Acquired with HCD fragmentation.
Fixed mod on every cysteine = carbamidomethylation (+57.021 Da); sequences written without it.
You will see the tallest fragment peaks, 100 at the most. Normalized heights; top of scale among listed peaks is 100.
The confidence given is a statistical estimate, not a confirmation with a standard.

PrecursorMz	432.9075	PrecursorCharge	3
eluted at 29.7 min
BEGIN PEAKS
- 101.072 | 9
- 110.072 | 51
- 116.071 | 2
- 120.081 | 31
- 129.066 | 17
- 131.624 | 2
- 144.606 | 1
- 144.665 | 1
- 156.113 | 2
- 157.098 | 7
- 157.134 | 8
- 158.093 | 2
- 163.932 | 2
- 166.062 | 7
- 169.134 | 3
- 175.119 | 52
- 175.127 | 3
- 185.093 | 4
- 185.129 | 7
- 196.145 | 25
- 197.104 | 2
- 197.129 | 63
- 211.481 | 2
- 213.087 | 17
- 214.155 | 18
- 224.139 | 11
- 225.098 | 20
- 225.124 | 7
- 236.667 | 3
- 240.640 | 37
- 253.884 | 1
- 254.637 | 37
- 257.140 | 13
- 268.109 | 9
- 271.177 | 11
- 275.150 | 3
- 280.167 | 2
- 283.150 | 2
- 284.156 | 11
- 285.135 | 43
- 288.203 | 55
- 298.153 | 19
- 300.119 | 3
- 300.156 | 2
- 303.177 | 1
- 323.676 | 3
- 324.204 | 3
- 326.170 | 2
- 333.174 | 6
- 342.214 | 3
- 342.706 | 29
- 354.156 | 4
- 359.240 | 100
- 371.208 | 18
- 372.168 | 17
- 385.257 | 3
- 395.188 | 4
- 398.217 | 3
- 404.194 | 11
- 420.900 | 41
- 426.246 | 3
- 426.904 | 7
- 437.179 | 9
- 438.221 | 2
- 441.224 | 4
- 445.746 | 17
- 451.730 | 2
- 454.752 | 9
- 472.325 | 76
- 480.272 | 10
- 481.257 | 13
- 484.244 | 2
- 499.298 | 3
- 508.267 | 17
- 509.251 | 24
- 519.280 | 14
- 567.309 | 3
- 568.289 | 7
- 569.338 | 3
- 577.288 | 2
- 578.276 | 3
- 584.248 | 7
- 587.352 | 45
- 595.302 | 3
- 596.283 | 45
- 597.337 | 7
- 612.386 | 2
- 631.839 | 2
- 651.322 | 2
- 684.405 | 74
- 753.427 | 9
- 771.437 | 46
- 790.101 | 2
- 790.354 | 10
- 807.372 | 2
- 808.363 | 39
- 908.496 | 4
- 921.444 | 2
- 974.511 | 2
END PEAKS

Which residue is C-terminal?
Arginine [R].

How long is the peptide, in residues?
Its length is 11 residues.

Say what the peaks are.
a1 at 101.072, Imm-H at 110.072, Imm-F at 120.081, y2++ at 144.606, SP-CO internal at 157.098, LA-CO internal at 157.134, y1-NH3 at 158.093, y1 at 175.119, SP internal at 185.093, LA internal at 185.129, HS-CO internal at 197.104, PD internal at 213.087, a2 at 214.155, b2-H2O at 224.139, HS internal at 225.098, b2-NH3 at 225.124, y4++ at 236.667, b4-H2O++ at 254.637, FH-CO internal at 257.140, y2-NH3 at 271.177, FH internal at 285.135, y2 at 288.203, b5-H2O++ at 298.153, SPD internal at 300.119, DLA internal at 300.156, PDL internal at 326.170, y3-NH3 at 342.214, y6++ at 342.706, FHS-H2O internal at 354.156, y3 at 359.240, b3-H2O at 371.208, FHS internal at 372.168, IFH internal at 398.217, b7-H2O++ at 404.194, precursor-H2O+++ at 426.904, HSPD internal at 437.179, y8-H2O++ at 445.746, y8++ at 454.752, y4 at 472.325, b4-H2O at 508.267, b4-NH3 at 509.251, y9-H2O++ at 519.280, y5-H2O at 569.338, y5 at 587.352, b5-H2O at 595.302, b5-NH3 at 596.283, y6 at 684.405, y7-H2O at 753.427, y7 at 771.437, b7-H2O at 807.372, b7-NH3 at 808.363, y8 at 908.496, b8-NH3 at 921.444

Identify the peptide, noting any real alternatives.
QIFHSPDLAIR [0.99]

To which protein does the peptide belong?
Plasma protease C1 inhibitor (SERPING1, P05155), residues 223 to 233.

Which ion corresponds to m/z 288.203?
m/z 288.203 is labelled y2, which refers to the last 2 residues (IR), charge 1+.

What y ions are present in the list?
y1, y2, y3, y4, y5, y6, y7 and y8.

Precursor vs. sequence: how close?
Referenced to the computed m/z of 432.9068, the error is +1.6 ppm.